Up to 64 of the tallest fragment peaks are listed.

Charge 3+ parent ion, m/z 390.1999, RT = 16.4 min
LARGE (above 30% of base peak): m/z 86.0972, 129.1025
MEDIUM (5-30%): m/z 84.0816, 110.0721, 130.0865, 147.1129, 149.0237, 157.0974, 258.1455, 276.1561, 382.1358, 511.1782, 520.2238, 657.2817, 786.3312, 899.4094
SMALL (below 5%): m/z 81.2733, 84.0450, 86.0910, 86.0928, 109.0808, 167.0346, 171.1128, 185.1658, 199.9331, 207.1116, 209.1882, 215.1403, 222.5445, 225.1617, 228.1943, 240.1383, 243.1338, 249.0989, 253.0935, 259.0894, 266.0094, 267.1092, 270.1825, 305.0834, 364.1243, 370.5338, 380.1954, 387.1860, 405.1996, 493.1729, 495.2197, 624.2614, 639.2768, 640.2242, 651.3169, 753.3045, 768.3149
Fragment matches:
- y1, 147.1129
- y2, 276.1561
- y3, 405.1996
- y4, 520.2238
- y5, 657.2817
- y6, 786.3312
- y7, 899.4094
- b2, 171.1128
- b3, 270.1825
- y1-H2O, 129.1025
- y1-NH3, 130.0865
- y2-H2O, 258.1455
- y3-H2O, 387.1860
- y5-H2O, 639.2768
- y6-H2O, 768.3149
- internal GV, 157.0974
- internal LE-CO, 215.1403
- internal LE, 243.1338
- internal EH-H2O, 249.0989
- internal HD, 253.0935
- internal EH, 267.1092
- internal EHD-H2O, 364.1243
- internal LEH, 380.1954
- internal EHD, 382.1358
- internal LEHD, 495.2197
- internal EHDE, 511.1782
- imm. E-H2O, 84.0450
- imm. K-NH3, 84.0816
- imm. L/I, 86.0972
- imm. H, 110.0721
Top candidate: IGVLEHDEEK
Probability: 99%
Could also be: nothing close
Modifications: none
Precursor mass error: +0.6 ppm
Intensity explained: 83%
Cleavages seen: 8 of 9
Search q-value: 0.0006
Observed mass: 1167.578 Da
Order not shown by the fragments: I1-G2

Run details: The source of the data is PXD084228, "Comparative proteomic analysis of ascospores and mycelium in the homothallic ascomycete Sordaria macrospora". Source organism: Sordaria macrospora. Sample details: genotype: wild type; medium: SWG medium. For digestion, trypsin was used. The instrument was Q Exactive HF, and the fragmentation method was HCD.